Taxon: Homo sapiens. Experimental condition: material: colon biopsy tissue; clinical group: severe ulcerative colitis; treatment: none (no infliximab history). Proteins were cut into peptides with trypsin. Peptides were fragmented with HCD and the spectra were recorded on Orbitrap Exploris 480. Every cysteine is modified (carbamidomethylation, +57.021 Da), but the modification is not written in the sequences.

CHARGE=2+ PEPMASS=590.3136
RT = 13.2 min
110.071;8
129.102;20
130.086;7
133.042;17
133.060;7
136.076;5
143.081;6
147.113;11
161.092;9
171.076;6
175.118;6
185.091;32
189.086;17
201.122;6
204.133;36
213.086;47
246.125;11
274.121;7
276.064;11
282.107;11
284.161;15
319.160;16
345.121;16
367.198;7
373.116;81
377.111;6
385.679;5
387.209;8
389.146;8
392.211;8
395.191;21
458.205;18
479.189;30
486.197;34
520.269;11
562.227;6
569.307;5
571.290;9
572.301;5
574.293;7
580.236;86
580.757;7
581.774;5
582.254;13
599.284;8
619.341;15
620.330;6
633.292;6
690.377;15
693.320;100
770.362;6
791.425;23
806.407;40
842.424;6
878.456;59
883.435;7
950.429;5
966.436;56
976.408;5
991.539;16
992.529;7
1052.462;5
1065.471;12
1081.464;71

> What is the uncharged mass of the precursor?
In daltons, 1178.613, from (m/z − 1.00728) × 2.

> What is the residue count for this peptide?
12 amino acid residues.

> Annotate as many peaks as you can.
y1 (147.113), y2 (204.133), y4 (392.211), y5 (520.269), y6 (619.341), y7 (690.377), y8 (791.425), y9 (878.456), y10 (991.539), b2 (189.086), y1-H2O (129.102), y1-NH3 (130.086), y8-H2O++ (387.209), b2-H2O (171.076), b3-H2O (284.161), a2 (161.092)

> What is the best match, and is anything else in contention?
STISTAVQSTGK (prob. 0.99)

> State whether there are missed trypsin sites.
No.

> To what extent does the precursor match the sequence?
m/z (calc) = 590.3144; error = -1.4 ppm.

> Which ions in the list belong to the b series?
b2.